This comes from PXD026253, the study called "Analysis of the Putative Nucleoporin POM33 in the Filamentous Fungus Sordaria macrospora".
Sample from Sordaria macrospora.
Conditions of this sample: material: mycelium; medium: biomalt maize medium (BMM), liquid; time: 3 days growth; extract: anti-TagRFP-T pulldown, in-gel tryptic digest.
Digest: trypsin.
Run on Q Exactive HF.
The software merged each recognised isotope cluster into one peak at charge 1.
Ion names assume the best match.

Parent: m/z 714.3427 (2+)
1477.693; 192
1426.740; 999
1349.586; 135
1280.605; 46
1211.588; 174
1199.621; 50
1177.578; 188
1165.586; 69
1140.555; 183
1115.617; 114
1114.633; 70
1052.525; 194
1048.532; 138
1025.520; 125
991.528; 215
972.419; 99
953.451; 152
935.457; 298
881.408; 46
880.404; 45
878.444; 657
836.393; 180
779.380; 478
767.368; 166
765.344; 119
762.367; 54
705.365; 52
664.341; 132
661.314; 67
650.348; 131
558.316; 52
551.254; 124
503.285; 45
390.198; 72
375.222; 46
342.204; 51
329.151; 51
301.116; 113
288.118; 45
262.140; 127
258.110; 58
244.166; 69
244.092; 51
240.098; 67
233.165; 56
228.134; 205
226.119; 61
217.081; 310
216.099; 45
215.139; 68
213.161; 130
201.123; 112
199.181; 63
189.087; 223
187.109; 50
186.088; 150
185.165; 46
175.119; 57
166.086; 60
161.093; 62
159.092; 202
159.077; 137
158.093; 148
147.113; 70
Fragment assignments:
- 147.113: y1 +K
- 390.198: y3 +NE
- 503.285: y4 +L
- 650.348: y5 +F
- 779.380: y6 +E
- 1025.520: y8 +FV
- 1140.555: y9 +D
- 1211.588: y10 +A
- 217.081: b2 +SE
- 288.118: b3 +A
- 762.367: y6-NH3
- 189.087: a2
Suggested sequence: SEADFVEFLNEK
Assignment confidence: 90%
Formula: C64H94N14O23
Precursor error: +6.5 ppm
Share of listed intensity explained: 22%
Taxon: Sordaria macrospora